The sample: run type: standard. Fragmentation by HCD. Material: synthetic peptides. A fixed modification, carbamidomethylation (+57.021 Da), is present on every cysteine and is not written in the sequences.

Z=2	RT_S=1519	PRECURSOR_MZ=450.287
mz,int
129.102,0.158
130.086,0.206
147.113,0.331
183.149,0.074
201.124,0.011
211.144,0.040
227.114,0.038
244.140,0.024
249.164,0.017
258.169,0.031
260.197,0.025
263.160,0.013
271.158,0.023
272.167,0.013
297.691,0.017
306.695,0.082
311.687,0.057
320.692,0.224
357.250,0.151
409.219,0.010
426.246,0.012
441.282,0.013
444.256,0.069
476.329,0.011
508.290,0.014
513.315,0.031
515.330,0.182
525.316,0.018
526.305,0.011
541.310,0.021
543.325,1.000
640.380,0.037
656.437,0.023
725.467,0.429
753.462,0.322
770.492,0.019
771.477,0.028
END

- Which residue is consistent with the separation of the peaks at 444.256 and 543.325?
  Subtraction gives 99.069, which matches the residue mass of valine (V) (99.068).

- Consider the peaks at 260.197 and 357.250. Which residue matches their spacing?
  The gap amounts to 97.053; the matching residue is proline (P) at residue mass 97.053.

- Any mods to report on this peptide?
  No, none to report.

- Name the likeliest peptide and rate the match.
  SRISVPIK (confidence 0.98)

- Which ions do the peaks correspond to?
  - y1-H2O, 129.102
- y1-NH3, 130.086
- y1, 147.113
- int PI-CO, 183.149
- int IS, 201.124
- int PI, 211.144
- b2-NH3, 227.114
- b2, 244.140
- y2, 260.197
- b5-H2O^2, 263.160
- b5^2, 272.167
- b6-H2O^2, 311.687
- b6^2, 320.692
- y3, 357.250
- b4-H2O, 426.246
- parent-H2O^2, 441.282
- b4, 444.256
- a5, 515.330
- b5-H2O, 525.316
- b5, 543.325
- b6, 640.380
- y6, 656.437
- a7, 725.467
- b7, 753.462

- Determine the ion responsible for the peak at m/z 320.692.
  m/z 320.692 corresponds to b6^2, i.e. the first 6 residues (SRISVP), charge 2+.

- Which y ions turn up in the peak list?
  y1, y2, y3 and y6.

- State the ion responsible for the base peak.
  At m/z 543.325 the ion is b5, which denotes the first 5 residues (SRISV), charge 1+.